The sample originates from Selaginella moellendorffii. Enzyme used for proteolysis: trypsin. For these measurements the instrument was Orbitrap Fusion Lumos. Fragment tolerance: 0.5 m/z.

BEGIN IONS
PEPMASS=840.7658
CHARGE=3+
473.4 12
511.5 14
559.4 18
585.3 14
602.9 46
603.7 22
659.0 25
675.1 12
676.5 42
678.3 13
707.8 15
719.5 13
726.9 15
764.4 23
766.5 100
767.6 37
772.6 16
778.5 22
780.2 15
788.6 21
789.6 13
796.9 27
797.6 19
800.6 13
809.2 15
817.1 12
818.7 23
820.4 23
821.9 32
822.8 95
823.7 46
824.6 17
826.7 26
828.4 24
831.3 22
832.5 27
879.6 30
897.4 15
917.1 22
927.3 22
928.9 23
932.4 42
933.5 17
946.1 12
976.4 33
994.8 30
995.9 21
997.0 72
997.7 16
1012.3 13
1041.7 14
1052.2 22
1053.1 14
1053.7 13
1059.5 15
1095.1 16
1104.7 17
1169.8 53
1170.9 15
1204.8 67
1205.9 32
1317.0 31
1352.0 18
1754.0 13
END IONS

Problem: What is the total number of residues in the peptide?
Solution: 22 amino acid residues.

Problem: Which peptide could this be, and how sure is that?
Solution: DAQTIENGVLQFPIDLPFSPYR
Chance of being right: 0.99
Competing matches: none

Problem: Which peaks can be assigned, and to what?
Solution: 766.5 = y6 | 879.6 = y7 | 994.8 = y8 | 1204.8 = y10 | 602.9 = y10(2+) | 1352.0 = y11 | 676.5 = y11(2+) | 932.4 = y16(2+) | 997.0 = y17(2+) | 772.6 = b7 | 1041.7 = b10 | 1169.8 = b11 | 585.3 = b11(2+) | 1317.0 = b12 | 659.0 = b12(2+) | 707.8 = b13(2+) | 821.9 = b15(2+) | 511.5 = b5-H2O | 767.6 = y6 iso1 | 995.9 = y8 iso1 | 1170.9 = b11 iso1 | 1205.9 = y10 iso1

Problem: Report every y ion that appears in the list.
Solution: y6, y7, y8, y10, y11, y16 and y17.

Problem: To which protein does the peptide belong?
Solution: Uncharacterized protein CYP780A1 (CYP780A1, D8QS36), residues 196 to 217 (not unique: other genes encoding it, 3).

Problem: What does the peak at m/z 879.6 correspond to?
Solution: At m/z 879.6: y7, corresponding to the last 7 residues (LPFSPYR), charge 1+.

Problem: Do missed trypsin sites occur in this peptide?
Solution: No, none.